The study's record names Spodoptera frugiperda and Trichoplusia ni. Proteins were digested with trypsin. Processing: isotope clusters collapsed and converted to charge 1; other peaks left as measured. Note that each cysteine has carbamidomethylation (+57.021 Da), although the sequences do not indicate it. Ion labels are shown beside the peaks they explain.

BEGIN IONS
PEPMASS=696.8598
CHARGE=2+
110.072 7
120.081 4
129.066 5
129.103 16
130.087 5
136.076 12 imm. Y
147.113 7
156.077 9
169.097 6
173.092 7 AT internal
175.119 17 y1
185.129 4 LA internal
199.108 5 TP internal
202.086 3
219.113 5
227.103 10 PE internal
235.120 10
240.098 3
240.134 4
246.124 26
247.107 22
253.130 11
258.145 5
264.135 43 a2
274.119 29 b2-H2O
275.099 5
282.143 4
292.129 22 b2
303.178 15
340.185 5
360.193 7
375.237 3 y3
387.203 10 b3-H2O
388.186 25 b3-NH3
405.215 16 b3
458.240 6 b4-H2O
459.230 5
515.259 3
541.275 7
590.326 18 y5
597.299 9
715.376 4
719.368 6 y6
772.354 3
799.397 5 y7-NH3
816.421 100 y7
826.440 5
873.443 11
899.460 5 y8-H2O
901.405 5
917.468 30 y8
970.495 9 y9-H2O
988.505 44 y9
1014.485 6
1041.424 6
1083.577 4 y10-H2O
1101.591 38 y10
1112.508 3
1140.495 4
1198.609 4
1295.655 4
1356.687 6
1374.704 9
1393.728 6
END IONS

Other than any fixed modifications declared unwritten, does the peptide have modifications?
No modification to report.

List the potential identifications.
- QYLATPESQSLR, secure, 99%

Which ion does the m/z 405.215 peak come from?
It is b3 at m/z 405.215: the first 3 residues (QYL), charge 1+.